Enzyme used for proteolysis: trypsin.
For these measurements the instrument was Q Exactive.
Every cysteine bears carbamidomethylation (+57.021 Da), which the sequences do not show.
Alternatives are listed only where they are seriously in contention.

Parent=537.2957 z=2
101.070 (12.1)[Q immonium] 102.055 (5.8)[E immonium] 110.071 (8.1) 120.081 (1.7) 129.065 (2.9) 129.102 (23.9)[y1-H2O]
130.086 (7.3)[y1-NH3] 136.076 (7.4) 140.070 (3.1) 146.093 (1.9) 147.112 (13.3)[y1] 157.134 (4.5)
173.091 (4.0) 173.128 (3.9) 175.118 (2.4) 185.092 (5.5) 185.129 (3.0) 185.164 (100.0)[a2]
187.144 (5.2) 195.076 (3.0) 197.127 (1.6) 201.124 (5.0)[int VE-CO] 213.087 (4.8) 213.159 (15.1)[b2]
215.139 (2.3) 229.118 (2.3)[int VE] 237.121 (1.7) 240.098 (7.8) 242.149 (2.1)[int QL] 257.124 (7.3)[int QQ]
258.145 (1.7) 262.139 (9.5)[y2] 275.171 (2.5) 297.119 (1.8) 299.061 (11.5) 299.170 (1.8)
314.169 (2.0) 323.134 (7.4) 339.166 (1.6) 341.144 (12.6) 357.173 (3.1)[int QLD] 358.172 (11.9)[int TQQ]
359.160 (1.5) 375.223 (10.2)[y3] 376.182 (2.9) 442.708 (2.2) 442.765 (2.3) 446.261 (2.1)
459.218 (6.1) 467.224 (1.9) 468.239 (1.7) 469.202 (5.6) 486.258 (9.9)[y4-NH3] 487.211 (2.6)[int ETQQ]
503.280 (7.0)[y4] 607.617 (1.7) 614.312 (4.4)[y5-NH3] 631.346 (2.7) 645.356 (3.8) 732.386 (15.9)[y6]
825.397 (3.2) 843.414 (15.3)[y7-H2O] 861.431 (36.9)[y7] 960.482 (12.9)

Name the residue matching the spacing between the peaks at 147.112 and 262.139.
With a residue mass of 115.027, aspartate (D) matches the gap of 115.027.

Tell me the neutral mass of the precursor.
1072.577 Da, i.e. (m/z − 1.00728) × 2.

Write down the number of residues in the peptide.
Peptide length = 9 residues.

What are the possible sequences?
LVETQQLDK (99%)

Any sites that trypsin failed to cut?
None present.

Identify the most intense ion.
m/z 185.164 is a2: the first 2 residues (LV), charge 1+, minus CO.